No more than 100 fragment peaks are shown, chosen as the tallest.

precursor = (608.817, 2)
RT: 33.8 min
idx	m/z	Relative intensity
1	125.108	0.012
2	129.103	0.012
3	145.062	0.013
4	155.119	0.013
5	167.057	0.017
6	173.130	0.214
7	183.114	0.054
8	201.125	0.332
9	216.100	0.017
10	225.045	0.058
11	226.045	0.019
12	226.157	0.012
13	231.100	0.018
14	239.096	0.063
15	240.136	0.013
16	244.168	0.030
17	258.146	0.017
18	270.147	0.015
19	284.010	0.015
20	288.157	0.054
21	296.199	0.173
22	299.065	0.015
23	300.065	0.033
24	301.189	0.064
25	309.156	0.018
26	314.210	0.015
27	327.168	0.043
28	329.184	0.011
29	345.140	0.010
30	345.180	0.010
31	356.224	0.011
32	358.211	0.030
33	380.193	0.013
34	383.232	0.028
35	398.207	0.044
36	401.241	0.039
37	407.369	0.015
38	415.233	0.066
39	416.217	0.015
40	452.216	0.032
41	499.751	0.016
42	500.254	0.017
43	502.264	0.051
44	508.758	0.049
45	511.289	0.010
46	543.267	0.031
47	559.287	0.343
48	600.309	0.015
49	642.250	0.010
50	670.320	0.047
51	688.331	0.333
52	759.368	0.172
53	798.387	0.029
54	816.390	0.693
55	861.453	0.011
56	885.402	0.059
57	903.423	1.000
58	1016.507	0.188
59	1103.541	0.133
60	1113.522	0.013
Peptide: LSLSGAEGSGGGPK 99%
Mods: none; Formula: C50H85N15O20; Share of listed intensity explained: 90%; Cleavages seen: 12 of 13; Organism: Homo sapiens; Observed mass: 1215.619 Da; Order not fixed by the main ion series: P13-K14
Fragment annotation: 903.423 y(11), 816.390 y(10), 559.287 y(7), 688.331 y(8), 201.125 b(2), 173.130 a(2), 1016.507 y(12), 296.199 b(3)-18, 759.368 y(9), 1103.541 y(13), 415.233 y(5), 301.189 y(3), 288.157 internal SLS, 183.114 b(2)-18, 502.264 y(6), 508.758 y(12)^2+, 670.320 y(8)-18, 398.207 y(5)-17, 401.241 b(4), 452.216 y(11)^2+, 543.267 y(13)-18^2+, 244.168 y(2), 358.211 y(4), 383.232 b(4)-18, 258.146 internal LSG, 216.100 internal SGA, 500.254 y(12)-18^2+ M+1, 499.751 y(12)-18^2+, 314.210 b(3), 600.309 prec-17^2+, 270.147 internal SLS-18, 240.136 internal LSG-18, 145.062 internal SG, 129.103 y(1)-18, 226.157 y(2)-18, 329.184 internal LSGA, 345.180 internal SLSG, 345.140 internal SGAE, 511.289 b(6)-18

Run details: The sample originates from Homo sapiens. Peptide fragmentation: HCD.